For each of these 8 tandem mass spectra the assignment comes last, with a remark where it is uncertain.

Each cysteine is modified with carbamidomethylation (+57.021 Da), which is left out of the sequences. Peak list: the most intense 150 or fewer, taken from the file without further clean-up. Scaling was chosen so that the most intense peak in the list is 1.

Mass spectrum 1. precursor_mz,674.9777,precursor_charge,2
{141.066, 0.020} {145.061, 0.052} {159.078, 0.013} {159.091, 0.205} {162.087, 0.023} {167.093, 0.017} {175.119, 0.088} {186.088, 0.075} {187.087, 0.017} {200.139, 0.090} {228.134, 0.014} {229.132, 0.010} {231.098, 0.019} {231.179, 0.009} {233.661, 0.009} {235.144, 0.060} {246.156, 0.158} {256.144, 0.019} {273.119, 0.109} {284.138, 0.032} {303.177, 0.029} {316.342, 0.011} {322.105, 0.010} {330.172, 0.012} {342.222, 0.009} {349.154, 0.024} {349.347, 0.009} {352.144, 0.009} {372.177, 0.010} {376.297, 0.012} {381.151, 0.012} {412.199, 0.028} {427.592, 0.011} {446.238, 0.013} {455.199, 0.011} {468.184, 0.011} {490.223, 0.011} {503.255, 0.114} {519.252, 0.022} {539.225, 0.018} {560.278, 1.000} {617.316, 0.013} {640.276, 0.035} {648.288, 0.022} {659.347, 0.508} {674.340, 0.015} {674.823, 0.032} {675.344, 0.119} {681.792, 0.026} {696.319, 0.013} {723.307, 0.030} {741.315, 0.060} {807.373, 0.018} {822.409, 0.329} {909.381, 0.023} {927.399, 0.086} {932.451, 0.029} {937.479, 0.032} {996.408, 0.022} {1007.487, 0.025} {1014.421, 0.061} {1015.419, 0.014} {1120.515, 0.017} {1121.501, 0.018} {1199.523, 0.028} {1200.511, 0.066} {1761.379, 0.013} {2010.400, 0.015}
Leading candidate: no reliable match

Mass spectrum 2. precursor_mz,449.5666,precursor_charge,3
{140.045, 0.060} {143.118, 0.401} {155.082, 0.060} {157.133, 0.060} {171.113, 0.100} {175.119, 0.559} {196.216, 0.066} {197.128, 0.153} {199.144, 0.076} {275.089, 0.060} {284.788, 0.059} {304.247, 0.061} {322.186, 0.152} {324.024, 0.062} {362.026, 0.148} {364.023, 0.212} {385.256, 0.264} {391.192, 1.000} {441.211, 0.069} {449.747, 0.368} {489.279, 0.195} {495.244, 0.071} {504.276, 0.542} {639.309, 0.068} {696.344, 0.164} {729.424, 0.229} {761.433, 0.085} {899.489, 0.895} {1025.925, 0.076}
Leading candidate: unknown

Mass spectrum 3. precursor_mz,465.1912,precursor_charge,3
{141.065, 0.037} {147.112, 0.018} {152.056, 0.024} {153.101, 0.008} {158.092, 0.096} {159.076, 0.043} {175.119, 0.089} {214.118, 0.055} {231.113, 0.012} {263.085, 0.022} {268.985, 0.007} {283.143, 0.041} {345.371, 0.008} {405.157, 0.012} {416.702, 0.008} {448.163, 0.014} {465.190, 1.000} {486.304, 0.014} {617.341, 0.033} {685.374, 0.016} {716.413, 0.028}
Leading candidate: none found

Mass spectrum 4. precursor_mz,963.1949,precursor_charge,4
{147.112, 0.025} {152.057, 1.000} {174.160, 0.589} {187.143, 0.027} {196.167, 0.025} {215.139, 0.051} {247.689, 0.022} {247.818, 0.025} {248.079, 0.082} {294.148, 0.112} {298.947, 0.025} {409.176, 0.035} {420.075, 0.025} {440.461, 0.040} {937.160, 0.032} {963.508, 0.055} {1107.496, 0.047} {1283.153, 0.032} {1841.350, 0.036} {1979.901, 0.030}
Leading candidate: ITDDLEAHQDPSTLTEQEEQRVCYAQNAVVDM(ox)K
Probability: 0.60
Lower-ranked matches: other (0.40)
Peak identities: 147.112 (y1), 294.148 (y2), 409.176 (y3), 215.139 (b2), 187.143 (a2)

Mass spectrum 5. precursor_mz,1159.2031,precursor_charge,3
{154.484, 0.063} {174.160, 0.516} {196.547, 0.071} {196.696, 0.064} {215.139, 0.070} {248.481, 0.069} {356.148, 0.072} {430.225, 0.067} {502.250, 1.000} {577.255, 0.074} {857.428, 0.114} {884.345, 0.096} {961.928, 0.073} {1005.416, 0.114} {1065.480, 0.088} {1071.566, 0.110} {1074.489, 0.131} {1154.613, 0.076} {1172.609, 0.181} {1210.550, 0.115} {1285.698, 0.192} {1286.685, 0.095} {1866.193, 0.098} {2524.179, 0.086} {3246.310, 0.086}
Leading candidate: FGLTEDQHEPPCTNDAQSYLTTINLQPEEK
Probability: 0.60
Lower-ranked matches: other (0.40)
Peak identities: 502.250 (y4), 857.428 (y7), 1071.566 (y9), 1172.609 (y10), 1285.698 (y11), 1005.416 (b18-H2O++), 215.139 (LT internal), 430.225 (TTIN internal)

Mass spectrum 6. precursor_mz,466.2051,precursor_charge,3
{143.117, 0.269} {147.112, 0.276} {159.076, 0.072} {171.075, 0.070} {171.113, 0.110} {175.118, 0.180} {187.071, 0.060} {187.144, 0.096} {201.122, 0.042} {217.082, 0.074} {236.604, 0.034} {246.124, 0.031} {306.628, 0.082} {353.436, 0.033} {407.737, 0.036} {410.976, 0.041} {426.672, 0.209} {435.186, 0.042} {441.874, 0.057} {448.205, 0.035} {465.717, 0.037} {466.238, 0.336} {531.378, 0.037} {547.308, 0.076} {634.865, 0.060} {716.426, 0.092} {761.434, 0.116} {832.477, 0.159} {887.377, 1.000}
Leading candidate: no peptide assigned

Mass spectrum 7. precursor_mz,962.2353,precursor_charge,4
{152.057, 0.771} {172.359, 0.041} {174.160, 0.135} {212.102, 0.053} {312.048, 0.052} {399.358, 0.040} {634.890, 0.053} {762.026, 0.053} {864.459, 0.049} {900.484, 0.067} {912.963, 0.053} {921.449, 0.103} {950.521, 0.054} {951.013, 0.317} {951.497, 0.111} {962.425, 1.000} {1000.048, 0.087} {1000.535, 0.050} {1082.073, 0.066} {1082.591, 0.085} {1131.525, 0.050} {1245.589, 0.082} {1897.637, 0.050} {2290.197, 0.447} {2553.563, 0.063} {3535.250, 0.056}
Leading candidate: EIGRGTQGSSSANPNVEYVTASPNSPRPLPGPVAEGPR
Probability: 0.60
Lower-ranked matches: other (0.40)
Peak identities: 864.459 (y17++), 950.521 (y19++), 1000.048 (y20++), 1131.525 (b12), 1245.589 (b13)

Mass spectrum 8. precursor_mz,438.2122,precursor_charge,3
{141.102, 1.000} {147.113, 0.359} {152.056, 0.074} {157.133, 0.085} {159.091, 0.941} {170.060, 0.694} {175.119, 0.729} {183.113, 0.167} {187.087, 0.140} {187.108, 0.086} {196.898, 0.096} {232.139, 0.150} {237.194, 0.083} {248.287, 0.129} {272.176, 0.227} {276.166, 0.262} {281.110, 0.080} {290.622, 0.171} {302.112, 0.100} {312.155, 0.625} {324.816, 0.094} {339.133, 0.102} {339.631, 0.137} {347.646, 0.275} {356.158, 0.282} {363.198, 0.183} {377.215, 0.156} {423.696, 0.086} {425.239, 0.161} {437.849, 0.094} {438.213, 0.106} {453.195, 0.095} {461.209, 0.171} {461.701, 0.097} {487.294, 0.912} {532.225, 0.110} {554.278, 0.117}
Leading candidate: not identified

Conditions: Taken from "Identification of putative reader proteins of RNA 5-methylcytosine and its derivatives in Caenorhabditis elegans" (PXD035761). Sample from Caenorhabditis elegans. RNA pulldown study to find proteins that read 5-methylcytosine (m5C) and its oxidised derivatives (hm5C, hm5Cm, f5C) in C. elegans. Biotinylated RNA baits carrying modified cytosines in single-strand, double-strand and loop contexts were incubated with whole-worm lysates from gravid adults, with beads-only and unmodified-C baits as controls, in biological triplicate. The enzyme used for digestion was trypsin. Spectra from Q Exactive. Multiply charged fragments may be listed at their singly charged m/z, since the data were charge-deconvoluted.